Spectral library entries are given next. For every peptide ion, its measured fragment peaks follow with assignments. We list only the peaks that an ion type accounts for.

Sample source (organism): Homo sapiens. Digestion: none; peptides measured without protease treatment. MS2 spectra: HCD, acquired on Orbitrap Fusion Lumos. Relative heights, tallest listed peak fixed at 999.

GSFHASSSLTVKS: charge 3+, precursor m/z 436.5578
117.065	74	a2
120.081	228	immonium F
145.060	84	b2
173.128	365	internal-SL-CO
201.123	139	internal-SL
209.103	71	internal-HA
215.138	88	internal-LT
216.134	63	y2-H2O
217.118	104	y2-NH3
217.634	83	y4^2
228.170	239	internal-VK
234.144	999	y2
274.175	46	y5^2
285.134	122	internal-FH
308.686	52	y6-H2O^2
315.202	62	y3-H2O
329.217	48	internal-TVK
333.212	301	y3
356.171	51	internal-FHA
372.163	49	b8-H2O^2
401.193	129	a4
416.250	61	y4-H2O
429.187	200	b4
434.260	897	y4
443.202	62	internal-SFHA
472.228	85	a5
500.225	295	b5
529.334	80	y5-H2O
547.344	236	y5
569.247	93	b6-H2O
587.257	269	b6
616.365	72	y6-H2O
634.376	89	y6
656.277	213	b7-H2O
674.289	143	b7
733.328	84	a8
743.309	547	b8-H2O
761.319	331	b8
856.393	69	b9-H2O
879.478	63	y9
ID confidence: 0.99

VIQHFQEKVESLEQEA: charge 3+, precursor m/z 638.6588
120.081	84	immonium F
173.128	124	internal-SL-CO
185.165	258	a2
201.087	999	y2-H2O
201.123	109	internal-SL
213.160	136	b2
219.097	158	y2
240.098	190	internal-QE-H2O
258.108	272	internal-QE
329.144	153	y3-H2O
341.217	86	b3
478.276	118	b4
619.830	140	b10^2
625.349	118	b5
654.338	128	b11-H2O^2
663.345	231	b11^2
710.882	131	b12-H2O^2
711.384	147	b12-H2O^2 iso1
719.888	287	b12^2
720.389	321	b12^2 iso1
753.404	231	b6
775.399	228	b13-H2O^2
784.410	453	b13^2
839.436	86	b14-H2O^2
839.932	141	b14-NH3^2
848.438	317	b14^2
882.446	416	b7
1010.542	138	b8
1238.650	127	b10
ID confidence: 0.99

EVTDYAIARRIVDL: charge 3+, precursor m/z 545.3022
136.075	45	immonium Y
189.087	32	internal-TD-CO
199.071	14	internal-TD-H2O
201.123	260	a2
211.107	61	b2-H2O
217.082	68	internal-TD
229.118	37	b2
247.129	13	y2
312.154	55	b3-H2O
421.764	19	y7^2
427.181	30	b4-H2O
469.265	27	y12^3
478.305	44	y8^2
513.823	172	y9^2
595.355	459	y10^2
643.867	12	y11-H2O^2
644.361	17	y11-NH3^2
652.869	511	y11^2
694.388	61	b12^2
703.392	999	y12^2
742.897	14	b13-H2O^2
743.403	18	b13-H2O^2 iso1
752.926	55	y13^2
825.495	14	y7-NH3
ID confidence: 0.99